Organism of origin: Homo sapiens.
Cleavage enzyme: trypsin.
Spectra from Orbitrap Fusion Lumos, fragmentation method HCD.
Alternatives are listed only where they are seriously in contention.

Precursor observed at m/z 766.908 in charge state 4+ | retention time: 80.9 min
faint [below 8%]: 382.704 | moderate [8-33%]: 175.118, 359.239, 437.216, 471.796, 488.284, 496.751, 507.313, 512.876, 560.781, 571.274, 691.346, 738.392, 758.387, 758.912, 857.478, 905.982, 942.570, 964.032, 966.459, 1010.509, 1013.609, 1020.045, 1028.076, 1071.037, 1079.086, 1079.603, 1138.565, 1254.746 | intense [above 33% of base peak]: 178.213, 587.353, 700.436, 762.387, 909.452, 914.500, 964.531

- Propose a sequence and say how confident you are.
  1. KTC(cam)TTVAFTQVNSEDKGALAK(gg)LVEAIR (secure, 99%)

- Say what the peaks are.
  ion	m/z
y(1)	175.118
y(3)	359.239
y(4)	488.284
y(5)	587.353
y(6)	700.436
y(7)	942.570
y(7)²⁺	471.796
y(8)	1013.609
y(8)²⁺	507.313
y(11)	1254.746
y(15)²⁺	857.478
y(16)²⁺	914.500
y(17)²⁺	964.032
y(18)²⁺	1028.076
b(6)	691.346
b(7)	762.387
b(8)	909.452
b(9)	1010.509
b(10)	1138.565
y(16)-NH3²⁺	905.982
b(9)-H2O²⁺	496.751
b(10)-H2O²⁺	560.781
y(17)²⁺ 13C	964.531

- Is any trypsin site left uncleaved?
  Uncut after K1 and K16; total 2.

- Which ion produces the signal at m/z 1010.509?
  The annotation at m/z 1010.509 is b(9), which stands for the first 9 residues (KTCTTVAFT), charge 1+.

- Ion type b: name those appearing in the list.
  b6, b7, b8, b9 and b10.

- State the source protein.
  Large ribosomal subunit protein eL8 (RPL7A, P62424), residues 197 to 223.